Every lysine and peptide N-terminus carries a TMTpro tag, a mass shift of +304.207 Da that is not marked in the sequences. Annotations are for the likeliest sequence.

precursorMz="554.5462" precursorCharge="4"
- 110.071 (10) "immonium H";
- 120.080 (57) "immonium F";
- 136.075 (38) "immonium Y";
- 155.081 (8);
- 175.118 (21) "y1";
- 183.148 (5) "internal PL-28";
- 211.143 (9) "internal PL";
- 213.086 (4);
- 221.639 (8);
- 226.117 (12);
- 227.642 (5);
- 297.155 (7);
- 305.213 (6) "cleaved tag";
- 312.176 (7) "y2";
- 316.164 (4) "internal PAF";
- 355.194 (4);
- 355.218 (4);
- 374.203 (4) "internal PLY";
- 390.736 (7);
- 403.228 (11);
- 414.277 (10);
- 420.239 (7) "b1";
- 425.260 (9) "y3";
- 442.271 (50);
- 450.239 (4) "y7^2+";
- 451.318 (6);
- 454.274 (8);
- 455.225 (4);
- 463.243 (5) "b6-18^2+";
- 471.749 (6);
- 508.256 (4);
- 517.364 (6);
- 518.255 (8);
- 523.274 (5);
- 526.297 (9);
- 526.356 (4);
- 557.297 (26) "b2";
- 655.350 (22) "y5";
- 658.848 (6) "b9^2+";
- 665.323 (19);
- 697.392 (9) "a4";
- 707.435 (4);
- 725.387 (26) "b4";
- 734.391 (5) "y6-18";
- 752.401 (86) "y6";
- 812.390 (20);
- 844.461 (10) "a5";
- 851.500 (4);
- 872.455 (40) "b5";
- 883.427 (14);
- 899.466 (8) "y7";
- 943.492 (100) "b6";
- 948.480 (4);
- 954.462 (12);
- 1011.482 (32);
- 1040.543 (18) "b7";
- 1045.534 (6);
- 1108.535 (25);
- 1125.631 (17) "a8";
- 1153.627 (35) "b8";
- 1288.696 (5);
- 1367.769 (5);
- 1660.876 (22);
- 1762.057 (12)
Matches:
  DHPAFAPLYFPTELHR 0.99
Modified residues: only the fixed ones
Elemental formula: C99[13C]7H152N24[15N]2O26
Calculated monoisotopic mass: 2214.1547 Da
Intensity explained: 61%
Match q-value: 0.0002
Protein: Heme oxygenase 2 (Hmox2, O70252)
Position in protein: 89-104
Species: Mus musculus
Order taken from the database: P3-A4, T12-E13

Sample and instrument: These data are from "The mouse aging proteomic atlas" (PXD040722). Species of origin: Mus musculus. Enzyme used for proteolysis: trypsin. The measurements were made on Orbitrap Fusion Lumos.